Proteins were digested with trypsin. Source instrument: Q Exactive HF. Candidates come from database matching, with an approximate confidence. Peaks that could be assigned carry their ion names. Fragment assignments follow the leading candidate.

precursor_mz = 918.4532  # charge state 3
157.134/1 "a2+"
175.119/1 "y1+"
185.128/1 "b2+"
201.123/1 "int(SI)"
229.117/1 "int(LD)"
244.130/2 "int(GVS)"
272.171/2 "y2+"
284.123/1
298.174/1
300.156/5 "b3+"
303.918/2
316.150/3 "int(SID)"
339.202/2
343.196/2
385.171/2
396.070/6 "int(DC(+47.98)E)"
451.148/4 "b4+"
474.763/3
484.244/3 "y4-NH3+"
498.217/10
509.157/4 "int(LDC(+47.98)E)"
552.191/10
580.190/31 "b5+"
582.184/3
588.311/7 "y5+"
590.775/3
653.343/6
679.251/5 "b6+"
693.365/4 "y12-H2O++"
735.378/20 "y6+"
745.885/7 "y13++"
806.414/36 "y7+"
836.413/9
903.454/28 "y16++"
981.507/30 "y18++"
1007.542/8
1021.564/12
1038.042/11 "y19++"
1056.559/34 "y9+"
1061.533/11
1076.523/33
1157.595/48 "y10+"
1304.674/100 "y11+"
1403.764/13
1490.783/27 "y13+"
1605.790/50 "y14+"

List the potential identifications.
ALDC(+47.98)EVIGVSIDSVFTHLAFSQTPR (0.90)

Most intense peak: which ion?
m/z 1304.674 is y11+: the last 11 residues (FTHLAFSQTPR), charge 1+.